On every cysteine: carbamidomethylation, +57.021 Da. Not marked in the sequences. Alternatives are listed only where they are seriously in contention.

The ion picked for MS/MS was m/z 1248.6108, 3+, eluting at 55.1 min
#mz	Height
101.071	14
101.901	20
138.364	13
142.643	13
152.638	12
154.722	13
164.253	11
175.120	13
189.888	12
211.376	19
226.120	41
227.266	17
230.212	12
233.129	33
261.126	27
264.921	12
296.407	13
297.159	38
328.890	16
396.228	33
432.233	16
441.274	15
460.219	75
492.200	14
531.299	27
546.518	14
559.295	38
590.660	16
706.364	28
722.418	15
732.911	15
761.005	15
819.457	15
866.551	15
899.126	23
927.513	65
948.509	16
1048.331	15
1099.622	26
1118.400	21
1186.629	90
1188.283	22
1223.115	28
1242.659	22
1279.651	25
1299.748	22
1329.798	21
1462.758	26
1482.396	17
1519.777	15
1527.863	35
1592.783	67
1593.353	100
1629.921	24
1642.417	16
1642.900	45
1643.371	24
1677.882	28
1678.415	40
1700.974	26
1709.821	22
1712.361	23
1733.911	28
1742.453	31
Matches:
* YPQAVFLEVDVHQCQGTAATNNISATPTFLFFR via the M+1 peak - 0.40
* YPQAVFLEVDVHQCQGTAATN[+0.9840]NISATPTFLFFR - 0.05
Deamidation and a 13C precursor both add about 1 Da.
Assigned peaks (top candidate): imm(Q) = 101.071; y1 = 175.120; a2 = 233.129; b2 = 261.126; PQA internal = 297.159; PQAV internal = 396.228; b4 = 460.219; b5 = 559.295; b6 = 706.364; y7 = 927.513; y10 = 1186.629; y28^2 = 1592.783

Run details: The sample was obtained from Homo sapiens. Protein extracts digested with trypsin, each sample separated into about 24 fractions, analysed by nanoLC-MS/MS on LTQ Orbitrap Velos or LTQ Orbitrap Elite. The proteins had been digested by trypsin. Fragmentation was done with HCD.